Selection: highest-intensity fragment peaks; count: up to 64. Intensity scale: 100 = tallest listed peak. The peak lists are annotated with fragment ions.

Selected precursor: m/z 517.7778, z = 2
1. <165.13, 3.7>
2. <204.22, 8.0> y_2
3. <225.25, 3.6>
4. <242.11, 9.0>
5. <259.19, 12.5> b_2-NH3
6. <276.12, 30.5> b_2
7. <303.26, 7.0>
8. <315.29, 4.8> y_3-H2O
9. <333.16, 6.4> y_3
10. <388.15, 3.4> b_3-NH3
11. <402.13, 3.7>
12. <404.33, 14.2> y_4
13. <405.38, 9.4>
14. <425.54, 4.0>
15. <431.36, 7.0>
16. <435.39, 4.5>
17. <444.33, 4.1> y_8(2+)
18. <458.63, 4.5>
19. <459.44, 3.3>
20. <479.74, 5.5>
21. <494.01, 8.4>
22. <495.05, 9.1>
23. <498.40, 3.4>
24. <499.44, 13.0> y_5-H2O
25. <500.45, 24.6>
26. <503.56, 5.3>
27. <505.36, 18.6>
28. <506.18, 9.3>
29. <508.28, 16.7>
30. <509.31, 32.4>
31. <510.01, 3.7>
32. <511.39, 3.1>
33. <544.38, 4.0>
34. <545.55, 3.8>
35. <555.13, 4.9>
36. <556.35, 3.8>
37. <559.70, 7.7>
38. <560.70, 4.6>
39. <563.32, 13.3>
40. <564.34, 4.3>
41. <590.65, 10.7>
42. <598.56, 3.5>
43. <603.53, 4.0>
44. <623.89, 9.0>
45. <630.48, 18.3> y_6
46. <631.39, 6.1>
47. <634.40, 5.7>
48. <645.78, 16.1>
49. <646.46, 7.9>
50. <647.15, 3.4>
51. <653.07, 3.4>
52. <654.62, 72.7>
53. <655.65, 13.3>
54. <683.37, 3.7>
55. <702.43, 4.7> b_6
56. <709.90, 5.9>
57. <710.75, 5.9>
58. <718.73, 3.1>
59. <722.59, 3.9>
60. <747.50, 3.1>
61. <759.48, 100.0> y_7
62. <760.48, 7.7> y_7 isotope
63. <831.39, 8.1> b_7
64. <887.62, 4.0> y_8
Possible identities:
1. FQEILAEGK [99%]
Chemical formula: C47H75N11O15 | Theoretical neutral mass: 1033.5444 Da | Precursor error: -3.2 ppm | Bonds covered: 6 of 8 | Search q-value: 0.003 | Measured neutral mass: 1033.541 Da

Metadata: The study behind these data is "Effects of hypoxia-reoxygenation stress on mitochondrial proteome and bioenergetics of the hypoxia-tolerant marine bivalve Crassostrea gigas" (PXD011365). Sample origin: Magallana gigas. The study asks how hypoxia-reoxygenation stress changes mitochondrial function and the mitochondrial proteome and phosphoproteome of the hypoxia-tolerant Pacific oyster. Gill mitochondria from oysters exposed to normoxia (control), 24 h hypoxia, or hypoxia followed by 1 h reoxygenation were analysed. Total mitochondrial proteome (n=3 per condition) and phosphoprotein-enriched fractions (n=5 per condition) were measured. Sample details: material: gill mitochondria. The proteins underwent trypsin digestion. Fragmented using CID. Fragment m/z values are accurate only to about 0.5.